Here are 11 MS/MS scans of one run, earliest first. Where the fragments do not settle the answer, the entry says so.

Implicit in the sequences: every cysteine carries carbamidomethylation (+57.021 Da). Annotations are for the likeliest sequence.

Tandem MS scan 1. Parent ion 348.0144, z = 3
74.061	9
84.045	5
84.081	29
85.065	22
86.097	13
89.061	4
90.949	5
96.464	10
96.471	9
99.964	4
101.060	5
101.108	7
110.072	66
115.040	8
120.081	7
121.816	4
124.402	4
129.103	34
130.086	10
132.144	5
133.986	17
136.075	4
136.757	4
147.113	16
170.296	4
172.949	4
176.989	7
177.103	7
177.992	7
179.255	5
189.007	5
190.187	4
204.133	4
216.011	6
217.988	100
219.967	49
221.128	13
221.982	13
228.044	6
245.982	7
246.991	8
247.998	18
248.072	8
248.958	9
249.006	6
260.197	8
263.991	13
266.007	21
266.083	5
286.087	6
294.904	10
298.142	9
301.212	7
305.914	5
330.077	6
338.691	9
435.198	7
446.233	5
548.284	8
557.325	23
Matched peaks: nothing assigned
Candidate peptides: unknown

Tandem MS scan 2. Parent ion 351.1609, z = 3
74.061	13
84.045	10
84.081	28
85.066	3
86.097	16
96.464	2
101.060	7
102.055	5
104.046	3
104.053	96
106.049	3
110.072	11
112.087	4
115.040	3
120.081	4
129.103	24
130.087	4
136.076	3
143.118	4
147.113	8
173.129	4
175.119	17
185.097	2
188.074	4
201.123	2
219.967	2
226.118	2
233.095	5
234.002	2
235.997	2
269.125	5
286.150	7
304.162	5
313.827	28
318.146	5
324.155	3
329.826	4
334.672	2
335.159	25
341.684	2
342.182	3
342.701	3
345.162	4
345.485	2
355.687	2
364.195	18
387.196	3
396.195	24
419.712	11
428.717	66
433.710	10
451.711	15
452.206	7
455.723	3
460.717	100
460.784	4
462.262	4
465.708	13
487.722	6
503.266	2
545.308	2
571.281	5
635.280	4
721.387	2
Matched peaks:
- 175.119: y1
- 304.162: y2
- 635.280: y5
- 318.146: y5++
- 396.195: y6++
- 460.717: y7++
- 286.150: y2-H2O
- 571.281: y5-CH4SO
- 364.195: y6-CH4SO++
- 387.196: y6-H2O++
- 428.717: y7-CH4SO++
- 451.711: y7-H2O++
- 452.206: y7-NH3++
- 233.095: a2
- 329.826: precursor-CH4SO+++
- 345.162: precursor-H2O+++
- 345.485: precursor-NH3+++
- 84.045: immonium E-H2O
- 102.055: immonium E
- 104.053: immonium M
- 112.087: immonium R-NH3
Candidate peptides:
- MERPSM(ox)ER (80%)

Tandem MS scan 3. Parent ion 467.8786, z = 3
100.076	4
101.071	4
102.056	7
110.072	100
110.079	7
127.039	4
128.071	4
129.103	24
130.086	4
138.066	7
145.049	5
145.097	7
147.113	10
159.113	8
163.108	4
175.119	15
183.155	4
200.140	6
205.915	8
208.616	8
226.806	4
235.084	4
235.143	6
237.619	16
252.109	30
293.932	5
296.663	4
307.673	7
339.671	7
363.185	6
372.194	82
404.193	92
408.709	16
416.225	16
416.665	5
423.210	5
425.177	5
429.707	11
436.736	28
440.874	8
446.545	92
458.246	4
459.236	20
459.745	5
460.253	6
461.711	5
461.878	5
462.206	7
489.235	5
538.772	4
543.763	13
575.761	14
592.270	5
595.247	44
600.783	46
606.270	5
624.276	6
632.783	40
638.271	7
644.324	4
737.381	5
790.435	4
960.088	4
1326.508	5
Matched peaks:
- 175.119: y1
- 339.671: y5++
- 404.193: y6++
- 461.711: y7++
- 575.761: y9++
- 632.783: y10++
- 252.109: b2
- 595.247: b5
- 307.673: y5-CH4SO++
- 372.194: y6-CH4SO++
- 429.707: y7-CH4SO++
- 543.763: y9-CH4SO++
- 600.783: y10-CH4SO++
- 624.276: y10-NH3++
- 235.084: b2-NH3
- 446.545: precursor-CH4SO+++
- 461.878: precursor-H2O+++
- 462.206: precursor-NH3+++
- 102.056: immonium E
- 110.072: immonium H
Candidate peptides:
- HNIDDEREAM(ox)R (85%)
Intensity explained: 66%
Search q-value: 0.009
From protein: Prostaglandin E synthase 2 (WBGene00114116, A0A2A6CFJ2)
Organism: Pristionchus pacificus

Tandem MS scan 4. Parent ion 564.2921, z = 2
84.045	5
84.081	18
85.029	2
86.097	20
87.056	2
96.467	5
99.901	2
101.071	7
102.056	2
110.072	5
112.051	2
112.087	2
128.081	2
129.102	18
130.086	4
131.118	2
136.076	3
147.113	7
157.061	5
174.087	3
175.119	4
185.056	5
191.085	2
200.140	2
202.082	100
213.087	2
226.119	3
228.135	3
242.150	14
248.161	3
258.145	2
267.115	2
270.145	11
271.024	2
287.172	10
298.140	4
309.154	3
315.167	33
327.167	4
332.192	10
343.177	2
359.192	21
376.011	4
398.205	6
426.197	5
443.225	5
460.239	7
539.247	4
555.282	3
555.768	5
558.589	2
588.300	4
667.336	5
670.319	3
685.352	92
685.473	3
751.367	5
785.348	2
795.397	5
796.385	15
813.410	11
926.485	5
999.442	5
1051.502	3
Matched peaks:
- 147.113: y1
- 359.192: y3
- 460.239: y4
- 588.300: y6
- 685.352: y7
- 343.177: y7++
- 813.410: y8
- 202.082: b2
- 315.167: b3
- 443.225: b4
- 129.102: y1-H2O
- 130.086: y1-NH3
- 667.336: y7-H2O
- 795.397: y8-H2O
- 796.385: y8-NH3
- 398.205: y8-H2O++
- 185.056: b2-NH3
- 298.140: b3-NH3
- 426.197: b4-NH3
- 751.367: b8-H2O
- 174.087: a2
- 287.172: a3
- 555.282: precursor-H2O++
- 200.140: internal NI-CO
- 213.087: internal PD
- 226.119: internal QP
- 228.135: internal NI
- 242.150: internal IQ
- 270.145: internal ATP
- 327.167: internal PGAT
- 539.247: internal PGATPD
- 84.045: immonium Q-NH3
- 84.081: immonium K-NH3
- 86.097: immonium L/I
- 87.056: immonium N
- 101.071: immonium Q
Candidate peptides:
- SNIQPGATPDK (90%)
Intensity explained: 84%
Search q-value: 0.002
From protein: Proteasomal ubiquitin receptor ADRM1 homolog (WBGene00115072, A0A8R1UFE8)
Organism: Pristionchus pacificus

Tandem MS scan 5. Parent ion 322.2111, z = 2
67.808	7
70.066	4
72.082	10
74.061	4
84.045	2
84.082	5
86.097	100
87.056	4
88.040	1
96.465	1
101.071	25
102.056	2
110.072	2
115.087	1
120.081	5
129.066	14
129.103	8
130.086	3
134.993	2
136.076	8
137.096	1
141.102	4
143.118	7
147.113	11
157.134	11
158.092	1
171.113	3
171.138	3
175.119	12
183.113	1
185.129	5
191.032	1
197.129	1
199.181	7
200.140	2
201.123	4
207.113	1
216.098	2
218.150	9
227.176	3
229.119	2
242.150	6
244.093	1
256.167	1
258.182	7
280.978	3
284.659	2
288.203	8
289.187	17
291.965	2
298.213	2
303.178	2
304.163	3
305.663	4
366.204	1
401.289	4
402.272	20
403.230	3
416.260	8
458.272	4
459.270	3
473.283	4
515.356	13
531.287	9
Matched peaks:
- 147.113: y1
- 218.150: y2
- 289.187: y3
- 402.272: y4
- 515.356: y5
- 258.182: y5++
- 129.066: b2
- 242.150: b3
- 129.103: y1-H2O
- 130.086: y1-NH3
- 200.140: y2-H2O
- 201.123: y2-NH3
- 101.071: a2
- 157.134: internal AI-CO
- 185.129: internal AI
- 199.181: internal II-CO
- 227.176: internal II
- 256.167: internal IAA
- 298.213: internal AII
- 84.082: immonium K-NH3
- 86.097: immonium L/I
Candidate peptides:
- GAIIAAK (65%)

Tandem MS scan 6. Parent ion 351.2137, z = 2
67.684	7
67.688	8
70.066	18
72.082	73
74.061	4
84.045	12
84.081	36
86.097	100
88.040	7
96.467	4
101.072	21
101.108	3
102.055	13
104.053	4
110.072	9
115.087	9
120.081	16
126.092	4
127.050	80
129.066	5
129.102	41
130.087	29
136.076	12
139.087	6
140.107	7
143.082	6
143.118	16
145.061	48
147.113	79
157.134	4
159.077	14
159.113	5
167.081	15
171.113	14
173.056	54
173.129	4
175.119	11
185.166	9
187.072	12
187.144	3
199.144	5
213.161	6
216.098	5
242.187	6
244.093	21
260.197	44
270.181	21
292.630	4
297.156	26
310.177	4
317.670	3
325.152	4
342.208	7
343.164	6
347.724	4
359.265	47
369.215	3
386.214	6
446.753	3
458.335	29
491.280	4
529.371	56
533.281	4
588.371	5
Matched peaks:
- 147.113: y1
- 260.197: y2
- 359.265: y3
- 458.335: y4
- 529.371: y5
- 173.056: b2
- 244.093: b3
- 343.164: b4
- 129.102: y1-H2O
- 130.087: y1-NH3
- 242.187: y2-H2O
- 325.152: b4-H2O
- 145.061: a2
- 216.098: a3
- 342.208: precursor-H2O++
- 143.118: internal AV-CO
- 159.077: internal DA-CO
- 171.113: internal AV
- 185.166: internal VL-CO
- 187.072: internal DA
- 199.144: internal VV
- 213.161: internal VL
- 270.181: internal AVV
- 72.082: immonium V
- 84.081: immonium K-NH3
- 86.097: immonium L/I
- 88.040: immonium D
- 101.108: immonium K
Candidate peptides:
- GDAVVLK (80%)

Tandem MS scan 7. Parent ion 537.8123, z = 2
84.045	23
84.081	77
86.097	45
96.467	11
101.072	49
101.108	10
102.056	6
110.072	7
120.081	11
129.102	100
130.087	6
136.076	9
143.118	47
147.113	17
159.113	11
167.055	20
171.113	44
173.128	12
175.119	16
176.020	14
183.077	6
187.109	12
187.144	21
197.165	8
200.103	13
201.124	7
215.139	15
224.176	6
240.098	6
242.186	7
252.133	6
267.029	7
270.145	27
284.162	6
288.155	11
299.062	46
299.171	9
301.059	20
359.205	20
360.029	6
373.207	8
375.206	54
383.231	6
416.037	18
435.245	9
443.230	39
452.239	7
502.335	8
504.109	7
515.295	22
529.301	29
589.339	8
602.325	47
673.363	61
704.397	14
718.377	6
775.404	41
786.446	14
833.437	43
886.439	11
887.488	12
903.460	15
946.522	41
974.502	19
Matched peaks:
- 175.119: y1
- 502.335: y4
- 704.397: y6
- 833.437: y7
- 946.522: y8
- 242.186: b2
- 224.176: b2-H2O
- 101.108: a1
- 529.301: precursor-NH3++
- 84.045: immonium E-H2O
- 84.081: immonium K-NH3
- 86.097: immonium L/I
- 102.056: immonium E
Candidate peptides:
- KLESDLITR (90%)
Intensity explained: 24%
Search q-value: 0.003
From protein: Tryptophan--tRNA ligase, cytoplasmic (WBGene00101410, A0A2A6CRJ5)
Organism: Pristionchus pacificus
Likely also present: VAQGETLPMK, charge 2, m/z 537.29; its peaks: y1 147.113, b2 171.113, b3 299.171, y3 375.206, y5 589.339, y6 718.377, y7 775.404, y8 903.460, y9 974.502

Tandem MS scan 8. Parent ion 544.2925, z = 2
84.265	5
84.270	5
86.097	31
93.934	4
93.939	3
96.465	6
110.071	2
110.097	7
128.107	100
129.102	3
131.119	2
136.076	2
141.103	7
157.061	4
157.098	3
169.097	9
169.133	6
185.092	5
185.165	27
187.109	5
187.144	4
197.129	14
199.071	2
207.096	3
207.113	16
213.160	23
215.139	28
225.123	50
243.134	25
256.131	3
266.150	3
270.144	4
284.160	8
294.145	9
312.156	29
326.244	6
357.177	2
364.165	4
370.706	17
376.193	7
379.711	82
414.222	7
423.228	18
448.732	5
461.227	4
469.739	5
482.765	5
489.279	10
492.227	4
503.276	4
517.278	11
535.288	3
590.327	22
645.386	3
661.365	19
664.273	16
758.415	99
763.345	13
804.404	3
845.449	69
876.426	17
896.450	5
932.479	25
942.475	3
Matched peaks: nothing assigned
Candidate peptides: no peptide assigned

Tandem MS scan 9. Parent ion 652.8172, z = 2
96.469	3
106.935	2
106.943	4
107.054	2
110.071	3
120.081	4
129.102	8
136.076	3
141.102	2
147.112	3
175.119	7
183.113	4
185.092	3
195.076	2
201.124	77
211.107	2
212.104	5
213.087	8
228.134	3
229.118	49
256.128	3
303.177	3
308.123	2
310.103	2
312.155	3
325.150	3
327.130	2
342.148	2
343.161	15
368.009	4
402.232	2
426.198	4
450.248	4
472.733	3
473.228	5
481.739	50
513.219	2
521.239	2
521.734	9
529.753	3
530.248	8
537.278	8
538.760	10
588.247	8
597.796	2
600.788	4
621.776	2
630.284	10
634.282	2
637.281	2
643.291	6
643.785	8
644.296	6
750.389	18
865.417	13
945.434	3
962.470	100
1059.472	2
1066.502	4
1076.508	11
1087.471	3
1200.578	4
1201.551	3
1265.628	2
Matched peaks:
- 175.119: y1
- 303.177: y2
- 450.248: y3
- 537.278: y4
- 750.389: y6
- 865.417: y7
- 962.470: y8
- 481.739: y8++
- 1076.508: y9
- 538.760: y9++
- 229.118: b2
- 343.161: b3
- 472.733: y8-H2O++
- 473.228: y8-NH3++
- 529.753: y9-H2O++
- 530.248: y9-NH3++
- 211.107: b2-H2O
- 325.150: b3-H2O
- 637.281: b6-NH3
- 201.124: a2
- 644.296: precursor-NH3++
- 185.092: internal PD-CO
- 212.104: internal NP
- 213.087: internal PD
- 228.134: internal LN
- 312.155: internal PDV
- 327.130: internal NPD
- 426.198: internal NPDV
- 120.081: immonium F
Candidate peptides:
- DLNPDVNSFQR (99%)
Intensity explained: 78%
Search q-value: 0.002
From protein: V-type proton ATPase subunit a (WBGene00280902, A0A2A6BX42)
Organism: Pristionchus pacificus

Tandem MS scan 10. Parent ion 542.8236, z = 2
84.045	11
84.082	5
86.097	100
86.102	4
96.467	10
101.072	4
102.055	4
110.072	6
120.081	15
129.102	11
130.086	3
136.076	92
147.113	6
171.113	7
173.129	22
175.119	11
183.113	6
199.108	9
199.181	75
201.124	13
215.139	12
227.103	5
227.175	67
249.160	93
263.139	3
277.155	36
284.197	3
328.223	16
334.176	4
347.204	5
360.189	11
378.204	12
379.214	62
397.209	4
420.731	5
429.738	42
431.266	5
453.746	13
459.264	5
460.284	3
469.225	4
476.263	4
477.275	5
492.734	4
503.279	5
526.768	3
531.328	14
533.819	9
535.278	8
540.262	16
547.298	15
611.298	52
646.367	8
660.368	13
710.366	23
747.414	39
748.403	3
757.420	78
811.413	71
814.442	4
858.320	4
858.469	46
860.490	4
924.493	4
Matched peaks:
- 175.119: y1
- 347.204: y3
- 460.284: y4
- 531.328: y5
- 660.368: y6
- 757.420: y7
- 379.214: y7++
- 858.469: y8
- 429.738: y8++
- 227.175: b2
- 328.223: b3
- 420.731: y8-H2O++
- 477.275: y9-H2O++
- 199.181: a2
- 533.819: precursor-H2O++
- 171.113: internal TP-CO
- 199.108: internal TP
- 215.139: internal IT
- 227.103: internal PE
- 84.045: immonium E-H2O
- 86.097: immonium L/I
- 102.055: immonium E
Candidate peptides:
- LITPEALTAR (95%)
Intensity explained: 48%
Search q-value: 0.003
From protein: Kynurenine 3-monooxygenase (WBGene00102562, A0A2A6BZD1)
Organism: Pristionchus pacificus

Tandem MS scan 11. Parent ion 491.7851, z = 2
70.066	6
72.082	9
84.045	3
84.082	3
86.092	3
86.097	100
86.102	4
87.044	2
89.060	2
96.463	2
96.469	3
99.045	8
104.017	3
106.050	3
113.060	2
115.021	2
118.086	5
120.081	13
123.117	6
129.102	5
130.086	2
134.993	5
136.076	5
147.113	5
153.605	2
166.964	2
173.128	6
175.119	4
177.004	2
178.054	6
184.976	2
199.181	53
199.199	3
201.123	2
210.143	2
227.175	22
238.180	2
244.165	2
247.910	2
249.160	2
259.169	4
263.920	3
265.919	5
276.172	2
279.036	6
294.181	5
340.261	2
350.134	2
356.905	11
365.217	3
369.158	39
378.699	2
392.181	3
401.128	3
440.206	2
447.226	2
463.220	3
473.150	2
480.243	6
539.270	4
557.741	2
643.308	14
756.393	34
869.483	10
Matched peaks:
- 147.113: y1
- 365.217: y3
- 480.243: y4
- 643.308: y5
- 756.393: y6
- 378.699: y6++
- 869.483: y7
- 227.175: b2
- 340.261: b3
- 129.102: y1-H2O
- 130.086: y1-NH3
- 201.123: y2-NH3
- 463.220: y4-NH3
- 199.181: a2
- 392.181: internal IYD
- 84.082: immonium K-NH3
- 86.097: immonium L/I
- 120.081: immonium F
- 136.076: immonium Y
Candidate peptides:
- LIIYDFAK (90%)
Intensity explained: 60%
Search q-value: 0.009

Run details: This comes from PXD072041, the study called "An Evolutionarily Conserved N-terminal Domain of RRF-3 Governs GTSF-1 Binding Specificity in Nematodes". The study's record names Caenorhabditis briggsae and Pristionchus pacificus. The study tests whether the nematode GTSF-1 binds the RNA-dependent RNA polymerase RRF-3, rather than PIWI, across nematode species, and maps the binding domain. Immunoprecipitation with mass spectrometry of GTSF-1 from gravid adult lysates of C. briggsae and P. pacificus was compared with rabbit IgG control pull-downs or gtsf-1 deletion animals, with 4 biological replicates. Recorded for this sample: material: whole animals (gravid adults); genotype: wild type; treatment: IgG control (rabbit IgG); time: adult; extract: immunoprecipitation. Proteolytic enzyme: trypsin. These are HCD spectra acquired on Q Exactive Plus.